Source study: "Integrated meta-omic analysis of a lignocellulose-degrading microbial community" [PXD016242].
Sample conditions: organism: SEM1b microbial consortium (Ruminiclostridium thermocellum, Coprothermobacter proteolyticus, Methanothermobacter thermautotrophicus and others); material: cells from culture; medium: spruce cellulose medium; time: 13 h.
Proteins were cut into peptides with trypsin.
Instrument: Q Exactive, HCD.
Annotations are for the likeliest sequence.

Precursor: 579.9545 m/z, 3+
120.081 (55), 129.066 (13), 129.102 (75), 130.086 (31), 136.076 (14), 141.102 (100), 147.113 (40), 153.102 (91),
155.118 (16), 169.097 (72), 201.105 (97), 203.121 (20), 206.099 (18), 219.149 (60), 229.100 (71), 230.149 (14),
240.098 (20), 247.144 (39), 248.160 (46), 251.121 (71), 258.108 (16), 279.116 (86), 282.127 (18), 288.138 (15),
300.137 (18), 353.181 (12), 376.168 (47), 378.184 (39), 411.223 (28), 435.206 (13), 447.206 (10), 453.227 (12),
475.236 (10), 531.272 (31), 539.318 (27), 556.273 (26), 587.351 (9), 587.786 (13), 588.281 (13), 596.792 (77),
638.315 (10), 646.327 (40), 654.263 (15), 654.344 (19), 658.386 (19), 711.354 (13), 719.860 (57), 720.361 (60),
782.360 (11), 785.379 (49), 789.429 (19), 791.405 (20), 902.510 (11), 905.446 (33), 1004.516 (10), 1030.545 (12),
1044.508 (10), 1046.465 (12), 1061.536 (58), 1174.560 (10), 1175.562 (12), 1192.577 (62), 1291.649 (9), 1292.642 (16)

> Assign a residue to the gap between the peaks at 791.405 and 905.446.
The interval measures 114.041 and matches asparagine (N), residue mass 114.043.

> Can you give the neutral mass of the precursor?
It comes to 1736.842 Da, via (m/z − 1.00728) × 3.

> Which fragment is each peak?
147.11	y1+ +K
248.16	y2+ +T
411.22	y3+ +Y
539.32	y4+ +K
654.34	y5+ +D
791.41	y6+ +H
905.45	y7+ +N
453.23	y7++
1004.52	y8+ +V
1061.54	y9+ +G
531.27	y9++
1192.58	y10+ +M
596.79	y10++
1291.65	y11+ +V
646.33	y11++
719.86	y12++ +F
785.38	y13++ +M
556.27	y14+++ +P
169.10	b2+ +AP
300.14	b3+ +M
447.21	b4+ +F
129.10	y1-H2O+
130.09	y1-NH3+
230.15	y2-H2O+
1044.51	y9-NH3+
1174.56	y10-H2O+
587.79	y10-H2O++
588.28	y10-NH3++
711.35	y12-NH3++
282.13	b3-H2O+
141.10	a2+
201.11	internal PM-CO
219.15	internal FV-CO
229.10	internal PM
247.14	internal FV
251.12	internal MF-CO
279.12	internal MF
288.14	internal VMG
376.17	internal PMF
378.18	internal MFV
435.21	internal FVMG
475.24	internal PMFV
120.08	immonium F
136.08	immonium Y
720.36	y12++ isotope
1175.56	y10-H2O+ isotope

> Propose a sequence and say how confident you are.
APMFVMGVNHDKYTK (0.99)